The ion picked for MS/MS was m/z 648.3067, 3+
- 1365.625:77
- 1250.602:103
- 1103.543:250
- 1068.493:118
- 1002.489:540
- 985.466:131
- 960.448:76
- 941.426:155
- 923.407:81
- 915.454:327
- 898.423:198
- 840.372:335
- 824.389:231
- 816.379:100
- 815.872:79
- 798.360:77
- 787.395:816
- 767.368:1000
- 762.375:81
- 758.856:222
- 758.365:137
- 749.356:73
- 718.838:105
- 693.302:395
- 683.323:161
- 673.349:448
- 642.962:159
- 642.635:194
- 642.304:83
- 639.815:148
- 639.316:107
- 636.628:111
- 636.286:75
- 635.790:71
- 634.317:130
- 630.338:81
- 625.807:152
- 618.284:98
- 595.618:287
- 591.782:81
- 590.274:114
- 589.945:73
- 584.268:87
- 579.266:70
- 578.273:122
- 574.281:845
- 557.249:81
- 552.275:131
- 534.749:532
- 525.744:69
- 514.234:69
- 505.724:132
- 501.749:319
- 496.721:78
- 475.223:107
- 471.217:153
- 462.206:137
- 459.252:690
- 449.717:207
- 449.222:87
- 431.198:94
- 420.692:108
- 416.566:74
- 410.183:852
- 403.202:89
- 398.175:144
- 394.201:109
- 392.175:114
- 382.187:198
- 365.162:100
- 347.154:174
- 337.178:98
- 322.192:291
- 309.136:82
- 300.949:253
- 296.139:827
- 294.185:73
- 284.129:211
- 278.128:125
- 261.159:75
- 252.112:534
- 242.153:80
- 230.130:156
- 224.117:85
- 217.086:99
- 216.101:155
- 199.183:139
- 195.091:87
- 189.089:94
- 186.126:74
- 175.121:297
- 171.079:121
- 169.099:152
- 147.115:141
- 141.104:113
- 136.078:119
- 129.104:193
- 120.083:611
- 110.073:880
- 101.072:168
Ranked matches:
1. TGHNPADFTSQNVDHFR: 0.99
Precursor error: +13.6 ppm
Intensity explained: 80%
Bonds covered: 15 of 16
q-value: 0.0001
Residues the ladder does not order: T1-G2
Identified fragments: y13++ 767.37, H immonium 110.07, b4+ 410.18, y4+ 574.28, b3+ 296.14, y6+ 787.40, y3+ 459.25, F immonium 120.08, y8+ 1002.49, int HN 252.11, y5+ 673.35, b7+ 693.30, b8+ 840.37, y7+ 915.45, y8++ 501.75, y1+ 175.12, y2+ 322.19, y15+++ 595.62, y9+ 1103.54, y14++ 824.39, y13-NH3++ 758.86, int PAD 284.13, y7-NH3++ 449.72, y7-NH3+ 898.42, a4+ 382.19, prec-NH3+++ 642.64, b7++ 347.15, Q immonium 101.07, y11++ 683.32, y3++ 230.13, int SQ 216.10, b9+ 941.43, b9++ 471.22, int PA 169.10, y10++ 625.81, int NPAD 398.18, y13-H2O++ 758.37, b9-H2O++ 462.21, b10-H2O++ 505.72, y9++ 552.28, y8-NH3+ 985.47, b3-H2O+ 278.13, b6+ 578.27, int TS-H2O 171.08, b4-H2O+ 392.18, int PA-CO 141.10, y6++ 394.20, b8++ 420.69, y12++ 718.84, y10+ 1250.60, y14-NH3++ isotope 816.38, y5++ 337.18, int PADF 431.20, int TS 189.09, y7-H2O++ 449.22, int GH 195.09, int HN-CO 224.12, prec-H2O+++ 642.30, int GHN 309.14, b9-H2O+ 923.41, y4-NH3+ 557.25, y14-NH3++ 815.87, y11+ 1365.63, b12++ isotope 636.29, b12++ 635.79

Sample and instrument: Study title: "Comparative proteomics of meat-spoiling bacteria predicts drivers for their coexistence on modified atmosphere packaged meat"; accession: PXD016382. Recorded for this sample: material: bacterial cells; medium: meat simulation medium; time: exponential growth phase. Enzyme: trypsin. Instrument = Q Exactive HF-X; fragmentation = HCD.